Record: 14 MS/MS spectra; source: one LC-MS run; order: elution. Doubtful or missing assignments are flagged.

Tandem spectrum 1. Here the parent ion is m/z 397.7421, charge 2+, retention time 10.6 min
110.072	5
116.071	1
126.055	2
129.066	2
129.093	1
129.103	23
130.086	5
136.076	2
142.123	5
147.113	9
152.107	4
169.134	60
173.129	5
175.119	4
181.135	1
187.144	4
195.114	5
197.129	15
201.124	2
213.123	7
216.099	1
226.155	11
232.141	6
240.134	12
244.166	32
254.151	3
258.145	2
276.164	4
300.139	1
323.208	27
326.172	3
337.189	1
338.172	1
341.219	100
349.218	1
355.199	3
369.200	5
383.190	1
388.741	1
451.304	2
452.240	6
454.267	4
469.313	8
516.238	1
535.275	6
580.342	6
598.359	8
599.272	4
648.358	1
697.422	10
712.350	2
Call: PVEKPPK, 99%
Peak annotations:
- 147.113: y1
- 244.166: y2
- 341.219: y3
- 469.313: y4
- 598.359: y5
- 697.422: y6
- 349.218: y6(2+)
- 197.129: b2
- 326.172: b3
- 454.267: b4
- 276.164: b5(2+)
- 129.103: y1-18
- 130.086: y1-17
- 226.155: y2-18
- 323.208: y3-18
- 451.304: y4-18
- 580.342: y5-18
- 169.134: a2
- 388.741: prec-18(2+)
- 195.114: int(PP)
- 240.134: int(EK-18)
- 258.145: int(EK)
- 337.189: int(EKP-18)
- 355.199: int(EKP)

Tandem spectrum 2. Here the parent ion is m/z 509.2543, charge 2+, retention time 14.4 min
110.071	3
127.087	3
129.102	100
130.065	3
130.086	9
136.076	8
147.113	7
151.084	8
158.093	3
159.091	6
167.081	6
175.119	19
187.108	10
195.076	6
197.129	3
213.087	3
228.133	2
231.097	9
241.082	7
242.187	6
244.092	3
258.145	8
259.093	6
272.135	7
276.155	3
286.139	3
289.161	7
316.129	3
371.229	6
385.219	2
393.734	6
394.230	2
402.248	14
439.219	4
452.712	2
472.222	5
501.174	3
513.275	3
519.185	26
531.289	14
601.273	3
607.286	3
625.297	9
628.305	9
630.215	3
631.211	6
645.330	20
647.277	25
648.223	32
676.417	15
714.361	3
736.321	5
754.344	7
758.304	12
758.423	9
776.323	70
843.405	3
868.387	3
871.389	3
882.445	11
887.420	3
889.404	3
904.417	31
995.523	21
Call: KLEWYEK with a sodium ion in place of a proton (+21.982 Da); the site is not settled, 90%; else EEINELNR isolated at M+1, 5%
Peak annotations (first sequence):
- 147.113: y1
- 276.155: y2
- 439.219: y3
- 625.297: y4
- 776.323: y5
- 889.404: y6
- 242.187: b2
- 871.389: b6
- 129.102: y1-18
- 130.086: y1-17
- 258.145: y2-18
- 607.286: y4-18
- 758.304: y5-18
- 843.405: a6
- 501.174: int(E(na)WY)
- 630.215: int(E(na)WYE)
- 136.076: imm Y
- 159.091: imm W

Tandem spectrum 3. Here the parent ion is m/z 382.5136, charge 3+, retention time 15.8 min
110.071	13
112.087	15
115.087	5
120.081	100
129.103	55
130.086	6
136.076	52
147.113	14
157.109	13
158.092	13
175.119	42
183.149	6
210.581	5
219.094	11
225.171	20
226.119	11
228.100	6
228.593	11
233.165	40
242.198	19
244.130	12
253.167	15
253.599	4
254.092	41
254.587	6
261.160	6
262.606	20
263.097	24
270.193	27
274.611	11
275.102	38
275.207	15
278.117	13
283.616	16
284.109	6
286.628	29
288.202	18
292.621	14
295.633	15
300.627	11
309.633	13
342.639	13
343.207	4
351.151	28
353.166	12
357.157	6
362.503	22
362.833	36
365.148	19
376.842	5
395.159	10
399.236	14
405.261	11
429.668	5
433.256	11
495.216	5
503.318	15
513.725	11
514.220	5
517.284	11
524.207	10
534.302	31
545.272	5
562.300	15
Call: RLYEEEIR plus a calcium ion in place of two protons (+37.947 Da), site not determined, 90%
Peak annotations:
- 175.119: y1
- 288.202: y2
- 292.621: y4(2+)
- 495.216: y7(2+)
- 270.193: b2
- 433.256: b3
- 562.300: b4
- 365.148: b5(2+)
- 429.668: b6(2+)
- 157.109: y1-18
- 158.092: y1-17
- 399.236: y3-18
- 283.616: y4-18(2+)
- 284.109: y4-17(2+)
- 253.167: b2-17
- 545.272: b4-17
- 242.198: a2
- 405.261: a3
- 534.302: a4
- 376.842: prec-17(3+)
- 112.087: imm R-17
- 136.076: imm Y

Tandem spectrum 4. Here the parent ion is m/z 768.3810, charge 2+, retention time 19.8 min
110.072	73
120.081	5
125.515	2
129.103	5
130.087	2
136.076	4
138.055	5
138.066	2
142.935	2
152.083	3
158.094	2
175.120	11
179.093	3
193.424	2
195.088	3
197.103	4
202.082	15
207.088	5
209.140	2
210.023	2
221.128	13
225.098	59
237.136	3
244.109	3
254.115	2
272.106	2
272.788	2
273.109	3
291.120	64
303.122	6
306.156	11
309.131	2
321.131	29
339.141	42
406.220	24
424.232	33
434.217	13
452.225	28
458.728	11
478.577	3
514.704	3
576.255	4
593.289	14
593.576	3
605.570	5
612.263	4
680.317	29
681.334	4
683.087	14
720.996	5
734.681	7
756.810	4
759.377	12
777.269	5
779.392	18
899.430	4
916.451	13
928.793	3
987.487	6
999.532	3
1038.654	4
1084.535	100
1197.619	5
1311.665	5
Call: HSNIPAHVSPC(pam)FR, 70%
Peak annotations:
- 175.120: y1
- 593.289: y4
- 680.317: y5
- 779.392: y6
- 916.451: y7
- 458.728: y7(2+)
- 987.487: y8
- 1084.535: y9
- 1197.619: y10
- 1311.665: y11
- 225.098: b2
- 339.141: b3
- 452.225: b4
- 681.334: b12(2+)
- 158.094: y1-17
- 576.255: y4-17
- 899.430: y7-17
- 207.088: b2-18
- 321.131: b3-18
- 434.217: b4-18
- 197.103: a2
- 424.232: a4
- 759.377: prec-18(2+)
- 202.082: int(SN)
- 209.140: int(HV-28)
- 237.136: int(HV)
- 272.106: int(PC(pam))
- 306.156: int(PAH)
- 110.072: imm H
- 120.081: imm F

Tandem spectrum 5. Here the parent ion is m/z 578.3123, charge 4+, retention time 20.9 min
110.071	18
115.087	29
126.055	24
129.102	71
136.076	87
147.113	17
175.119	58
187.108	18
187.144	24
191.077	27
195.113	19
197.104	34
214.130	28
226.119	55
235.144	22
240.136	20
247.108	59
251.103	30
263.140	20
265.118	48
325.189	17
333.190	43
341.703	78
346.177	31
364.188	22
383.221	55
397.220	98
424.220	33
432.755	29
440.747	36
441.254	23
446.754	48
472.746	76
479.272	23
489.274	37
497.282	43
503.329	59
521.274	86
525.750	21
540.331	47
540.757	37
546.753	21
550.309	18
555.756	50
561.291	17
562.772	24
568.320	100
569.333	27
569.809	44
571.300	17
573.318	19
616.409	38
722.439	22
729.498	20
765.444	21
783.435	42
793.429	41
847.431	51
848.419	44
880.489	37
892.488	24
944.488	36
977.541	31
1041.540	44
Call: GRPK(cm)APQVYTIPPPKEQM(ox)AK, 75%
Peak annotations:
- 147.113: y1
- 847.431: y7
- 424.220: y7(2+)
- 944.488: y8
- 472.746: y8(2+)
- 1041.540: y9
- 521.274: y9(2+)
- 214.130: b2
- 497.282: b4
- 568.320: b5
- 333.190: b6(2+)
- 793.429: b7
- 397.220: b7(2+)
- 446.754: b8(2+)
- 129.102: y1-18
- 783.435: y7-64
- 880.489: y8-64
- 440.747: y8-64(2+)
- 977.541: y9-64
- 489.274: y9-64(2+)
- 197.104: b2-17
- 479.272: b4-18
- 550.309: b5-18
- 569.809: b10-18(2+)
- 195.113: int(PP)
- 226.119: int(PQ)
- 235.144: int(VY-28)
- 247.108: int(YT-18)
- 263.140: int(VY)
- 265.118: int(YT)
- 325.189: int(PQV)
- 346.177: int(VYT-18)
- 364.188: int(VYT)
- 136.076: imm Y

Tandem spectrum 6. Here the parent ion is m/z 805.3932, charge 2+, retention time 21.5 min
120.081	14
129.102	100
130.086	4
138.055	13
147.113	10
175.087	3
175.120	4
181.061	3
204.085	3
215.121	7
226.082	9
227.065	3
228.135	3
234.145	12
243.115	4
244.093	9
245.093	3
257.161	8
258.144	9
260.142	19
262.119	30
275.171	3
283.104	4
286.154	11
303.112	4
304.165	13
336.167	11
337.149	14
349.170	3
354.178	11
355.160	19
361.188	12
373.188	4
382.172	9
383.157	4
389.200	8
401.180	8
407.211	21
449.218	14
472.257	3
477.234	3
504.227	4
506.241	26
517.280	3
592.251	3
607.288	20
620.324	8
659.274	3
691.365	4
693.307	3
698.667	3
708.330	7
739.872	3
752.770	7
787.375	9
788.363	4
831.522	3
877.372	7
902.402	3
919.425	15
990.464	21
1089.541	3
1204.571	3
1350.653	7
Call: MKFNVANPTTGC(pam)QK, 90%
Peak annotations:
- 147.113: y1
- 275.171: y2
- 449.218: y3
- 506.241: y4
- 607.288: y5
- 708.330: y6
- 919.425: y8
- 990.464: y9
- 1089.541: y10
- 1350.653: y12
- 739.872: y13(2+)
- 260.142: b2
- 407.211: b3
- 620.324: b5
- 691.365: b6
- 129.102: y1-18
- 130.086: y1-17
- 257.161: y2-18
- 258.144: y2-17
- 787.375: y7-18
- 902.402: y8-17
- 243.115: b2-17
- 389.200: b3-18
- 504.227: b4-17
- 361.188: int(FNV)
- 120.081: imm F

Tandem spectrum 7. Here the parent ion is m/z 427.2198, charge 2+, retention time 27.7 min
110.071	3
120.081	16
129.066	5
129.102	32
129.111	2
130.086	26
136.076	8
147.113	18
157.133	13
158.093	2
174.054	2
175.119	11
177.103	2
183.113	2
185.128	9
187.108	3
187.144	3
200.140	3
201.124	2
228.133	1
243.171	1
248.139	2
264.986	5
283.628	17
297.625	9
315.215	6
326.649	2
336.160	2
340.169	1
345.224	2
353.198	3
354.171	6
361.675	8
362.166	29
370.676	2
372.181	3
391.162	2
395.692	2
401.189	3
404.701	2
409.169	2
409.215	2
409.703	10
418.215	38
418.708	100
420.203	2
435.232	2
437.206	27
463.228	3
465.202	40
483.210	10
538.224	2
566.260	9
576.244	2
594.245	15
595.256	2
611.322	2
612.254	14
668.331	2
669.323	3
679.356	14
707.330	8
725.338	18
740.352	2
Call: LALEEIK with a calcium ion in place of two protons (+37.947 Da); the site is not settled, 90%
Peak annotations:
- 147.113: y1
- 740.352: y6
- 370.676: y6(2+)
- 185.128: b2
- 465.202: b4
- 594.245: b5
- 707.330: b6
- 129.102: y1-18
- 130.086: y1-17
- 243.171: y2-17
- 538.224: y4-18
- 326.649: y5-17(2+)
- 361.675: y6-18(2+)
- 362.166: y6-17(2+)
- 157.133: a2
- 437.206: a4
- 418.215: prec-18(2+)
- 418.708: prec-17(2+)

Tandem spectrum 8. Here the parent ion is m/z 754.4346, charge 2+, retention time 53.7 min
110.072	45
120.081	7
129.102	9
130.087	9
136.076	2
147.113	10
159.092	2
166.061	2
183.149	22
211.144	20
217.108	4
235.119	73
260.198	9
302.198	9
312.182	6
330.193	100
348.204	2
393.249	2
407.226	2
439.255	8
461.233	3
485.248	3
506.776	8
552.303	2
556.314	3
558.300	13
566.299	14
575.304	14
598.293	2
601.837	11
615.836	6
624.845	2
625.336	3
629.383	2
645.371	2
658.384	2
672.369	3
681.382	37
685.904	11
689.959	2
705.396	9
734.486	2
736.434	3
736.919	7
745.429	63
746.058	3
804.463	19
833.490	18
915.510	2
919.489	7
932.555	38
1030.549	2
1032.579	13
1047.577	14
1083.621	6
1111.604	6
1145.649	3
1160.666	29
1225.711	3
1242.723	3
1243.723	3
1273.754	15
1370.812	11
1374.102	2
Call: no peptide assigned

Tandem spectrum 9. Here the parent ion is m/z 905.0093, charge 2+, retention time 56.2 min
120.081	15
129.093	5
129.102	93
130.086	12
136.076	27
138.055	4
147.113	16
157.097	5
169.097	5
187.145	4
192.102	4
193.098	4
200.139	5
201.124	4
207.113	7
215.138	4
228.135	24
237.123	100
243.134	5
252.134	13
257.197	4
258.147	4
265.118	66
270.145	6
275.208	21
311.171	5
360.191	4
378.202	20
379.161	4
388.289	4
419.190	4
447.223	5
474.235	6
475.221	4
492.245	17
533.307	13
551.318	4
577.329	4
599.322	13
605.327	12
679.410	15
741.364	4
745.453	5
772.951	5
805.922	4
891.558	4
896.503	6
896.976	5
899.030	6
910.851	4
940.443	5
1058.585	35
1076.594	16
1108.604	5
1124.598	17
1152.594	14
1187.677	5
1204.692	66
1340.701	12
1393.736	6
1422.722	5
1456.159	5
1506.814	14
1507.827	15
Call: TYLNLPSEIVPATLKK with a sodium ion in place of a proton (+21.982 Da) (unlocalised), 90%
Protein match: Small ribosomal subunit protein eS10y (RPS10B, Q9FFS8)
Peak annotations:
- 147.113: y1
- 275.208: y2
- 388.289: y3
- 1204.692: y11
- 772.951: y14(2+)
- 265.118: b2
- 378.202: b3
- 492.245: b4
- 605.327: b5
- 940.443: b8
- 1152.594: b10
- 129.102: y1-18
- 130.086: y1-17
- 257.197: y2-18
- 360.191: b3-18
- 474.235: b4-18
- 475.221: b4-17
- 237.123: a2
- 1124.598: a10
- 896.503: prec-17(2+)
- 169.097: int(PA)
- 187.145: int(TL-28)
- 200.139: int(LN-28)
- 215.138: int(TL)
- 228.135: int(LN)
- 252.134: int(PAT-18)
- 270.145: int(PAT)
- 136.076: imm Y

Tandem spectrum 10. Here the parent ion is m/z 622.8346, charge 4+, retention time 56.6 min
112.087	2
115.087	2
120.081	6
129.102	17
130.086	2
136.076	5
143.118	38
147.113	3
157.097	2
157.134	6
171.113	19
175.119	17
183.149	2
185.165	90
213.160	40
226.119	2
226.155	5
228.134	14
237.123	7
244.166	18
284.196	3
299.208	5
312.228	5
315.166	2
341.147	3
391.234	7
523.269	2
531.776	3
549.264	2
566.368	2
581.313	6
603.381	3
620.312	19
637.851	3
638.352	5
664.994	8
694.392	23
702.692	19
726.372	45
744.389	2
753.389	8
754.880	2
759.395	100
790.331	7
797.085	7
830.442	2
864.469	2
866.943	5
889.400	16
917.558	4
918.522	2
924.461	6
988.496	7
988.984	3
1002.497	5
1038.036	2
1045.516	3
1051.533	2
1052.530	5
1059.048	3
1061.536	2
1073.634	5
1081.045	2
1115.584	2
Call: VIVAIENPQDIIVQSARPYGQR with a sodium ion in place of a proton (+21.982 Da) (unlocalised), 90%
Peak annotations:
- 175.119: y1
- 523.269: y4
- 620.312: y5
- 531.776: y9(2+)
- 581.313: y10(2+)
- 637.851: y11(2+)
- 694.392: y12(2+)
- 864.469: y15(2+)
- 664.994: y17(3+)
- 702.692: y18(3+)
- 726.372: y19(3+)
- 759.395: y20(3+)
- 797.085: y21(3+)
- 213.160: b2
- 312.228: b3
- 1045.516: y9-17
- 988.496: y17-17(2+)
- 744.389: b7-17
- 185.165: a2
- 143.118: int(VA-28)
- 171.113: int(VA)
- 226.119: int(PQ)
- 228.134: int(VQ)
- 284.196: int(IVA)
- 315.166: int(VQS)
- 341.147: int(PQD)
- 112.087: imm R-17
- 136.076: imm Y

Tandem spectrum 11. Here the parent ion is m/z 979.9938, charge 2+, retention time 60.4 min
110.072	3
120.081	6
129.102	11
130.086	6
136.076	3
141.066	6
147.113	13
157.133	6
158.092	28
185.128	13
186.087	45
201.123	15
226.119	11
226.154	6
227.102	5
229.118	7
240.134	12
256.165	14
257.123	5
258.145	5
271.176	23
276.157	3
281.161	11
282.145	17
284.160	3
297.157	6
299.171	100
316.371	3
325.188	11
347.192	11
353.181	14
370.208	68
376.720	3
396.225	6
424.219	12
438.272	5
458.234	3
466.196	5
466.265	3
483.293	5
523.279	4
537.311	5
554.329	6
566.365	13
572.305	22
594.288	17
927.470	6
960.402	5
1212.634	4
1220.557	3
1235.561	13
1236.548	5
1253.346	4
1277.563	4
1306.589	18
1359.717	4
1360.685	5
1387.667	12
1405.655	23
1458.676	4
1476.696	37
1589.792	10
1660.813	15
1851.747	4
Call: NALAIAVATEYTFPQAEK with a sodium ion in place of a proton (+21.982 Da) (unlocalised), 90%
Peak annotations:
- 147.113: y1
- 276.157: y2
- 347.192: y3
- 572.305: y5
- 1235.561: y10
- 1306.589: y11
- 1405.655: y12
- 1476.696: y13
- 1589.792: y14
- 1660.813: y15
- 186.087: b2
- 299.171: b3
- 370.208: b4
- 483.293: b5
- 554.329: b6
- 129.102: y1-18
- 130.086: y1-17
- 258.145: y2-18
- 1458.676: y13-18
- 281.161: b3-18
- 282.145: b3-17
- 353.181: b4-17
- 466.265: b5-17
- 158.092: a2
- 271.176: a3
- 157.133: int(AL-28)
- 185.128: int(AL)
- 226.119: int(PQ)
- 256.165: int(ALA)
- 297.157: int(PQA)
- 120.081: imm F
- 136.076: imm Y

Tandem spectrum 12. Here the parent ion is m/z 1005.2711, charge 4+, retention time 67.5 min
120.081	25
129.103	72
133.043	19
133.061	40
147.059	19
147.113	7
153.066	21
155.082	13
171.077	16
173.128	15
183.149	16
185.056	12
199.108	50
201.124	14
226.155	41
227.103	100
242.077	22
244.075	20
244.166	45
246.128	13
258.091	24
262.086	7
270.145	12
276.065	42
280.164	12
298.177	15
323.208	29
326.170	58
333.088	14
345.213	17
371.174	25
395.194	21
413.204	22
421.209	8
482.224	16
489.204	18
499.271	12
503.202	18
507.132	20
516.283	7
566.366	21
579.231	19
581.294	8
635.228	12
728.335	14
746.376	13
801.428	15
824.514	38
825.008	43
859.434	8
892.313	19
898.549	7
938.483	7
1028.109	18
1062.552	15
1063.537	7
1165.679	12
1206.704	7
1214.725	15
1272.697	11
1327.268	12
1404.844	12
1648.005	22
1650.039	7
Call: DC(cam)GC(pam)KPC(cam)IC(cam)TVPEVSSVFIFPPKPKDVLTITLTPK, 40%
Peak annotations:
- 147.113: y1
- 244.166: y2
- 345.213: y3
- 1648.005: y15
- 824.514: y15(2+)
- 1028.109: y18(2+)
- 1327.268: y24(2+)
- 276.065: b2
- 333.088: b3
- 507.132: b4
- 635.228: b5
- 892.313: b7
- 503.202: b8(2+)
- 129.103: y1-18
- 226.155: y2-18
- 280.164: int(TVP-18)
- 298.177: int(TVP)
- 323.208: int(PPK)
- 326.170: int(VPE)
- 371.174: int(PC(cam)I)
- 413.204: int(PEVS)
- 421.209: int(SSVF)
- 499.271: int(KPC(cam)I)
- 120.081: imm F
- 133.043: imm C(cam)
- 825.008: y15(2+) isotope

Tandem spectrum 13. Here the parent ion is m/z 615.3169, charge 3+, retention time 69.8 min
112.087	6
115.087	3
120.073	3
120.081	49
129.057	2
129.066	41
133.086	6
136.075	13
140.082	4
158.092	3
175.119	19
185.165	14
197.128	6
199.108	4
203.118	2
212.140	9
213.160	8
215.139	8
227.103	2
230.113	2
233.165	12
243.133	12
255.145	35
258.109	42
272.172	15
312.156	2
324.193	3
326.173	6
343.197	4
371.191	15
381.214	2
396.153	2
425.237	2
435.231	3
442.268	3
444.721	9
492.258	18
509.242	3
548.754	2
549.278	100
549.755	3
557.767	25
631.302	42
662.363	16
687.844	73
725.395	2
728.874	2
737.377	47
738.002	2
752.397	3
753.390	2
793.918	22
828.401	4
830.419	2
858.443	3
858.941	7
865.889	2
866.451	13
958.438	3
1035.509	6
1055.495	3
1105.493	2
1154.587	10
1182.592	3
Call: GAELVLFPEGFIGGYPR, carrying a sodium ion in place of a proton (+21.982 Da) at an undetermined site, 90%
Peak annotations:
- 175.119: y1
- 272.172: y2
- 435.231: y3
- 492.258: y4
- 549.278: y5
- 662.363: y6
- 866.451: y8
- 509.242: y9(2+)
- 557.767: y10(2+)
- 631.302: y11(2+)
- 687.844: y12(2+)
- 737.377: y13(2+)
- 793.918: y14(2+)
- 858.443: y15(2+)
- 129.066: b2
- 258.109: b3
- 371.191: b4
- 1035.509: b10
- 1182.592: b11
- 158.092: y1-17
- 255.145: y2-17
- 548.754: y10-18(2+)
- 728.874: y13-17(2+)
- 230.113: a3
- 343.197: a4
- 1154.587: a11
- 185.165: int(LV-28)
- 213.160: int(LV)
- 215.139: int(EL-28)
- 243.133: int(EL)
- 396.153: int(FPE(na))
- 112.087: imm R-17
- 120.081: imm F
- 136.075: imm Y

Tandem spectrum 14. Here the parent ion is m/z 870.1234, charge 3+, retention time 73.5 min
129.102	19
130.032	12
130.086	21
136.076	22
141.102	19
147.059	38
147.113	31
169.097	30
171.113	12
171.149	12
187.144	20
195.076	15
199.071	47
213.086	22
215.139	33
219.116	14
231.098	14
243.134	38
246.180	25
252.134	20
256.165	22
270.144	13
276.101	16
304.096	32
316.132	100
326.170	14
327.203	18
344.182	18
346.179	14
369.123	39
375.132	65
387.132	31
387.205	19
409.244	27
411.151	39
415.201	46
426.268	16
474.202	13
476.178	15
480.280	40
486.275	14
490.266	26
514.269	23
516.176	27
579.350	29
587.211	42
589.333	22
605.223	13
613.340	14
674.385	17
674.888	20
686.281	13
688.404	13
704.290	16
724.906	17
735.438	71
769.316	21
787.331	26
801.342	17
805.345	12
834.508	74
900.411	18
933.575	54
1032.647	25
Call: ETC(pam)EAVTIIETPAM(ox)VVVGVVAYVK, 75%
Peak annotations:
- 147.113: y1
- 246.180: y2
- 409.244: y3
- 480.280: y4
- 579.350: y5
- 735.438: y7
- 834.508: y8
- 933.575: y9
- 1032.647: y10
- 674.385: y13(2+)
- 724.906: y14(2+)
- 231.098: b2
- 605.223: b5
- 704.290: b6
- 805.345: b7
- 129.102: y1-18
- 130.086: y1-17
- 213.086: b2-18
- 387.132: b3-18
- 516.176: b4-18
- 587.211: b5-18
- 686.281: b6-18
- 787.331: b7-18
- 900.411: b8-18
- 141.102: int(PA-28)
- 169.097: int(PA)
- 171.113: int(AV)
- 187.144: int(TI-28)
- 215.139: int(TI)
- 243.134: int(IE)
- 252.134: int(TPA-18)
- 256.165: int(VVG)
- 270.144: int(TPA)
- 276.101: int(TC(pam))
- 304.096: int(C(pam)E)
- 316.132: int(PAM(ox))
- 326.170: int(IET-18)
- 327.203: int(GVVA)
- 344.182: int(IET)
- 346.179: int(M(ox)VV)
- 375.132: int(C(pam)EA)
- 415.201: int(PAM(ox)V)
- 474.202: int(C(pam)EAV)
- 476.178: int(TC(pam)EA)
- 514.269: int(PAM(ox)VV)
- 613.340: int(PAM(ox)VVV)
- 136.076: imm Y
- 674.888: y13(2+) isotope

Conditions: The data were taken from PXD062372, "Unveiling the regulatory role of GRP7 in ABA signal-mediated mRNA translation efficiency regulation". Sample source (organism): Arabidopsis thaliana. Experimental condition: material: seedlings, 3 days old; strain: Col-0; genotype: pACTIN2::FLAG-eL18y transgenic; extract: anti-FLAG immunoprecipitate; method: in-gel digest, nanoLC-MS/MS Q Exactive. For digestion, trypsin was used. MS/MS fragmentation: HCD.